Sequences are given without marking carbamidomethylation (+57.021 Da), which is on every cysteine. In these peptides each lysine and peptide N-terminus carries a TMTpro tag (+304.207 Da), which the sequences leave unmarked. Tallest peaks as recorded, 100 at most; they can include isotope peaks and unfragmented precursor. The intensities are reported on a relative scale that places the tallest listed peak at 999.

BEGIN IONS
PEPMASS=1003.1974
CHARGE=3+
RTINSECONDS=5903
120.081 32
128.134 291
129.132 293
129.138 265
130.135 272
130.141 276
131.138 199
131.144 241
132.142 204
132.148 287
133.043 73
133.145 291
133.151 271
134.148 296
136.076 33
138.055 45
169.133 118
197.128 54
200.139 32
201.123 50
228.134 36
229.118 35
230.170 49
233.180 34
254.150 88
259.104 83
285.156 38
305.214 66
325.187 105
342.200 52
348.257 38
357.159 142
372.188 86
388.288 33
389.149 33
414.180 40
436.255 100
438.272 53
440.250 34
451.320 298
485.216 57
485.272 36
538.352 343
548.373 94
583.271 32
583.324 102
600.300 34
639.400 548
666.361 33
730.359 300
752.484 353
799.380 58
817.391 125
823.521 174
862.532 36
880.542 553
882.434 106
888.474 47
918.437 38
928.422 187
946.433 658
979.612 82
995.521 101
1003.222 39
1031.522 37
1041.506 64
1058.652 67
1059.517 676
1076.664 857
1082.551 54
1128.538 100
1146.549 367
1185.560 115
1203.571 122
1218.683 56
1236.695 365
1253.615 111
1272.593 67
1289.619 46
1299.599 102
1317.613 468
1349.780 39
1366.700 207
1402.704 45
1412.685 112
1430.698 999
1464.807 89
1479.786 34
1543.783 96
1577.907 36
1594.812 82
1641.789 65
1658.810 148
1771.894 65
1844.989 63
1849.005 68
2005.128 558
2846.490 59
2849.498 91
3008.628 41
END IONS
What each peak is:
y1 +K: 451.320
y2 +S: 538.352
y3 +T: 639.400
y4 +L: 752.484
y5 +A: 823.521
y6 +G: 880.542
y7 +V: 979.612
y8 +P: 1076.664
y9 +C: 1236.695
y10 +I: 1349.780
y11 +D: 1464.807
b1 +M: 436.255
b2 +F: 583.324
b3 +M(+15.99): 730.359
b4 +S: 817.391
b5 +E: 946.433
b6 +L: 1059.517
b7 +S: 1146.549
b8 +G: 1203.571
b9 +N: 1317.613
b10 +I: 1430.698
b11 +I: 1543.783
b12 +D: 1658.810
b13 +I: 1771.894
y6-H2O: 862.532
y8-H2O: 1058.652
y9-H2O: 1218.683
b3-CH4SO: 666.361
b4-H2O: 799.380
b5-CH4SO: 882.434
b5-H2O: 928.422
b6-CH4SO: 995.521
b6-H2O: 1041.506
b7-CH4SO: 1082.551
b7-H2O: 1128.538
b8-H2O: 1185.560
b9-CH4SO: 1253.615
b9-H2O: 1299.599
b10-CH4SO: 1366.700
b10-H2O: 1412.685
b11-CH4SO: 1479.786
b12-CH4SO: 1594.812
b12-NH3: 1641.789
a5: 918.437
a6: 1031.522
a9: 1289.619
a10: 1402.704
internal-PV-CO: 169.133
internal-PV: 197.128
internal-NI-CO: 200.139
internal-LS: 201.123
internal-NI: 228.134
internal-ID: 229.118
internal-PVG: 254.150
internal-SGN: 259.104
internal-GNI: 285.156
internal-PVGA: 325.187
internal-IID: 342.200
internal-CPV: 357.159
internal-LSGN: 372.188
internal-DIC: 389.149
internal-CPVG: 414.180
internal-PVGAL: 438.272
Imm-F: 120.081
Imm-C(cam): 133.043
intact tag: 305.214
reporter: 128.134
reporter: 129.132
reporter: 129.138
reporter: 130.135
reporter: 130.141
reporter: 131.138
reporter: 131.144
reporter: 132.142
reporter: 132.148
reporter: 133.145
reporter: 133.151
reporter: 134.148
Assignment: MFM(+15.99)SELSGNIIDICPVGALTSK
Match probability: 0.99
PTMs: oxidation on M3
Molecular formula: C119[13C]14H221N27[15N]4O40S3
Calculated mass: 3006.5725 Da
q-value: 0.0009
Organism: Rattus norvegicus
Observed mass: 3006.570 Da

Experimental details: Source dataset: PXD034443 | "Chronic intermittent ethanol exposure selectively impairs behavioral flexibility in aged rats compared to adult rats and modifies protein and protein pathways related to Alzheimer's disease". The sample originates from Rattus norvegicus. Conditions of this sample: material: hippocampus; time: aged (70 weeks old at start); tmt mix: ethanol gavage and water gavage rats; fraction: 15. Proteins were proteolysed with trypsin. Mass spectrometer: Q Exactive HF.